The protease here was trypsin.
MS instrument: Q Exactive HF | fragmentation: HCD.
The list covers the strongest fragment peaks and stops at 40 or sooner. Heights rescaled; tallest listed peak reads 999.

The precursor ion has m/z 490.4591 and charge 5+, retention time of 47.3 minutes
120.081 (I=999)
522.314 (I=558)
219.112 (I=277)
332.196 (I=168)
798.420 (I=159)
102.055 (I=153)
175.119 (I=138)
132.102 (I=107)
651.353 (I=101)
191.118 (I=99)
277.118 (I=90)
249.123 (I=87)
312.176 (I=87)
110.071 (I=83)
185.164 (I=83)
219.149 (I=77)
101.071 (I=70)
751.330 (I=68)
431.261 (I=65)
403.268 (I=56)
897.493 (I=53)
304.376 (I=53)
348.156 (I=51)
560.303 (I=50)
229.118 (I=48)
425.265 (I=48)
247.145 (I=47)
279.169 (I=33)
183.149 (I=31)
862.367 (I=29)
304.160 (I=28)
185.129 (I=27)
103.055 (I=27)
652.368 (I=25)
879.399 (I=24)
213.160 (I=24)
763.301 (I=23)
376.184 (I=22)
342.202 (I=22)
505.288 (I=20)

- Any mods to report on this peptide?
  No, there is none to report.

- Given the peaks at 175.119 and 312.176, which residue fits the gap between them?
  Spacing 137.057 -> histidine (H), residue mass 137.059.

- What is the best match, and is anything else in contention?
  FALVELQNLHDDGVVFEPIHR
Certainty: 0.99
Not ruled out: none close

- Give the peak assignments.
  120.081: Imm-F, 522.314: y(4), 219.112: b(2), 332.196: b(3), 798.420: y(6), 102.055: Imm-E, 175.119: y(1), 651.353: y(5), 191.118: a(2), 277.118: FE internal, 249.123: FE-CO internal, 312.176: y(2), 110.071: Imm-H, 185.164: LV-CO internal, 219.149: VF-CO internal, 101.071: Imm-Q, 431.261: b(4), 403.268: a(4), 897.493: y(7), 560.303: b(5), 229.118: VE internal, 425.265: y(3), 247.145: VF internal, 185.129: AL internal, 213.160: LV internal, 376.184: VFE internal, 342.202: LVE internal, 505.288: y(4)-NH3

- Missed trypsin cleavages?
  It has none.

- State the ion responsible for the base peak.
  That's Imm-F at m/z 120.081, in other words the immonium ion of phenylalanine.

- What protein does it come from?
  DUF1015 domain-containing protein (PCOR1329_LOCUS25043, A0ABN9S343, Prorocentrum cordatum), residues 284 to 304; it is shared, with other genes numbering 1.